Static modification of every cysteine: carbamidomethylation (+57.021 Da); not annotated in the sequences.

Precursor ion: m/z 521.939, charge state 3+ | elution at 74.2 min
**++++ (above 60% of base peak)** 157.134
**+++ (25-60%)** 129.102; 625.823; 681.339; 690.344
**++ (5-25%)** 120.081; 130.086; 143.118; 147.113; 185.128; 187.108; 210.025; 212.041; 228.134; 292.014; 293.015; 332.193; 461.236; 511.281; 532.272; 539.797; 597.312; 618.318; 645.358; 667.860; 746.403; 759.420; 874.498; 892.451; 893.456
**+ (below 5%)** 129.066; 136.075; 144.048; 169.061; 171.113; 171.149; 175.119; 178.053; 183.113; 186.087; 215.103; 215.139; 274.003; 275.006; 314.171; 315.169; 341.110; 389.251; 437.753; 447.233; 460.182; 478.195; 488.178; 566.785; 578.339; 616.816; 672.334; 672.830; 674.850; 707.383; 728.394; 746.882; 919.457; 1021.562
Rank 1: AIEGN(deam)GFKTLAEGQK
P(correct): 99%
Runners-up: none in contention
PTMs: deamidation on N5
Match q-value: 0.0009
Source protein: Probable cold-shock protein (PA0456, Q9I662)
Taxon: Pseudomonas aeruginosa
Order not fixed by the main ion series: G13-Q14
Matched peaks: 120.081 (imm. F), 129.102 (y1-18), 130.086 (y1-17), 147.113 (y1), 157.134 (a2), 185.128 (b2), 186.087 (internal GQ), 215.139 (internal TL), 314.171 (b3), 315.169 (y3-17), 332.193 (y3), 437.753 (y8(2+)), 461.236 (y4), 532.272 (y5), 539.797 (y10(2+)), 597.312 (y11(2+)), 616.816 (b12(2+)), 625.823 (y12(2+)), 645.358 (y6), 681.339 (y13-18(2+)), 690.344 (y13(2+)), 728.394 (y7-18), 746.403 (y7), 746.882 (y14(2+)), 874.498 (y8), 919.457 (b9), 1021.562 (y9)

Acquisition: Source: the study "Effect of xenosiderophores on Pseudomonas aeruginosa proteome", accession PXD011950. The sample analysed here came from Pseudomonas aeruginosa PAO1. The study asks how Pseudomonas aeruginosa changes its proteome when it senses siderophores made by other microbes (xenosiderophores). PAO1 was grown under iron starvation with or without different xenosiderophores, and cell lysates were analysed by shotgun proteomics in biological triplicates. Cells lysed by sonication; protein precipitated with ammonium acetate in methanol, reduced, alkylated and digested with trypsin; nanoLC-MS/MS on an EASY-nLC 1000 with a Q Exactive Plus, label-free shotgun proteomics. Conditions of this sample: strain: PAO1; material: cell lysate; medium: iron-starvation medium. Protein digestion was performed with trypsin.